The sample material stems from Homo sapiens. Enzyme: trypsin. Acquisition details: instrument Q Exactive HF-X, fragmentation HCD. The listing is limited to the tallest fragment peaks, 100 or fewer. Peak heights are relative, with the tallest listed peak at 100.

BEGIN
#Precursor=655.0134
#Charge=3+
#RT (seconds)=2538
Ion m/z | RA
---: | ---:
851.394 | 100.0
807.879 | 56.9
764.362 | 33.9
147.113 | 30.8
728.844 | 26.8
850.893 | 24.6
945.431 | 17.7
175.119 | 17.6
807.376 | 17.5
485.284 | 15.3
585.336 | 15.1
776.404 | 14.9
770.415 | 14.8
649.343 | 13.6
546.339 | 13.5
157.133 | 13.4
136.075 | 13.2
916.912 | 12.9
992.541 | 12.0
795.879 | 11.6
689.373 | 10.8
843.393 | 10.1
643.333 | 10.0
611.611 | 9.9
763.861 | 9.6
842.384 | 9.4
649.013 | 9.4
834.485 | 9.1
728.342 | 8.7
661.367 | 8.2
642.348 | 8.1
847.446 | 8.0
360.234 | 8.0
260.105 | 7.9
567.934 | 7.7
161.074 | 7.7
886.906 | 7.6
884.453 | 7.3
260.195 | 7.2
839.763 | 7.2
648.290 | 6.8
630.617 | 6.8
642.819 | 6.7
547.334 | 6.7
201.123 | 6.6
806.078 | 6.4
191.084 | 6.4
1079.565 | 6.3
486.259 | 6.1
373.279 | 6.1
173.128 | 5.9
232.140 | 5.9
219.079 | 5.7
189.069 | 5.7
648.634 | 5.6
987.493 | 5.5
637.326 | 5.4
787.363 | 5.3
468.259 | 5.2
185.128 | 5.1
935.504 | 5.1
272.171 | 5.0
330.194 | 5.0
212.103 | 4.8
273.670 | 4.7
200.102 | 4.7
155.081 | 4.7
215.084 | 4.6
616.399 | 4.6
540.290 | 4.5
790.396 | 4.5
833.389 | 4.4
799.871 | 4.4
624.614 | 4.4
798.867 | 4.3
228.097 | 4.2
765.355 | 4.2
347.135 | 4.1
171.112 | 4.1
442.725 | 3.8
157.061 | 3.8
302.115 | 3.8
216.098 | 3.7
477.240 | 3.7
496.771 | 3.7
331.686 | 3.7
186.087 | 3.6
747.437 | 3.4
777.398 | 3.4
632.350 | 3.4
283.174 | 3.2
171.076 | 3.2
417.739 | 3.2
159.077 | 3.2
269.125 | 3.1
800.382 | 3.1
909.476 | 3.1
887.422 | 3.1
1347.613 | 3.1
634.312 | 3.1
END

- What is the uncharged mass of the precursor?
  1962.018 Da, the result of (m/z minus 1.00728) times 3.

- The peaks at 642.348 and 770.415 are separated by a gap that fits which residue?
  Gap of 128.067 observed, consistent with residue mass 128.059 for glutamine (Q).

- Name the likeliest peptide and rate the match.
  TDRIVGQNSGTSMKDLLK 0.99

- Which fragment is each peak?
  y1	147.113
y2	260.195
y3	373.279
y5	616.399
y6	747.437
y7	834.485
y7^2	417.739
y8	935.504
y8^2	468.259
y9	992.541
y9^2	496.771
y10	1079.565
y10^2	540.290
b4	486.259
b5	585.336
b6	642.348
b7	770.415
b8	884.453
b8^2	442.725
b13	1347.613
b15^2	795.879
b9-H2O^2	477.240
b15-NH3^2	787.363
prec-H2O^3	649.013
prec-NH3^3	649.343

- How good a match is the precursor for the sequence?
  Calculated m/z: 655.0141; error: -1.0 ppm.

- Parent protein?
  Threonine synthase-like 1 (THNSL1, Q8IYQ7), residues 170 to 187.

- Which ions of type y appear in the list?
  y1, y2, y3, y5, y6, y7, y8, y9 and y10.